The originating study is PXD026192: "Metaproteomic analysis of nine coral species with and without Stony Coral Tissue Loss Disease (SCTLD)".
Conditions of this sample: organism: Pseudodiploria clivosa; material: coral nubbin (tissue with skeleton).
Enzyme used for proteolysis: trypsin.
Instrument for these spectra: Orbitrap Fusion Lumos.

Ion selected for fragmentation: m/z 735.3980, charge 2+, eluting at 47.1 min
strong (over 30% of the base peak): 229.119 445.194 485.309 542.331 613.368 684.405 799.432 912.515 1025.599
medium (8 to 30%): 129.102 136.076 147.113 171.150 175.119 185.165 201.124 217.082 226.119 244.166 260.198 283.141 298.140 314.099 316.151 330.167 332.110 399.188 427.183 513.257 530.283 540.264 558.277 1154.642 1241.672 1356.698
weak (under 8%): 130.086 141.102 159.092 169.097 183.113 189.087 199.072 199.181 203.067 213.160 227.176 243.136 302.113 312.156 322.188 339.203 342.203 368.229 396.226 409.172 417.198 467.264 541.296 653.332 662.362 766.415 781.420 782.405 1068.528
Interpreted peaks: 147.113 y1, 260.198 y2, 485.309 y4, 542.331 y5, 613.368 y6, 684.405 y7, 799.432 y8, 912.515 y9, 1025.599 y10, 1154.642 y11, 1241.672 y12, 1356.698 y13, 229.119 b2, 316.151 b3, 445.194 b4, 558.277 b5, 129.102 y1-H2O, 130.086 y1-NH3, 781.420 y8-H2O, 782.405 y8-NH3, 298.140 b3-H2O, 427.183 b4-H2O, 540.264 b5-H2O, 201.124 a2, 417.198 a4, 530.283 a5, 189.087 int SE-CO, 199.072 int SE-H2O, 199.181 int LL-CO, 203.067 int DS, 217.082 int SE, 226.119 int PQ, 227.176 int LL, 243.136 int EL, 283.141 int GPQ, 312.156 int SEL-H2O, 314.099 int DSE-H2O, 330.167 int SEL, 332.110 int DSE, 339.203 int PQL, 342.203 int LLD, 396.226 int GPQL
Assignment: IDSELLDAAGPQLK
Confidence in the match: 0.99
Other contenders: nothing close
Mods: none | Elemental formula: C64H108N16O23 | Cleavages seen: 12 of 13 | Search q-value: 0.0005 | Neutral mass: 1468.781 Da | Order not shown by the fragments: P11-Q12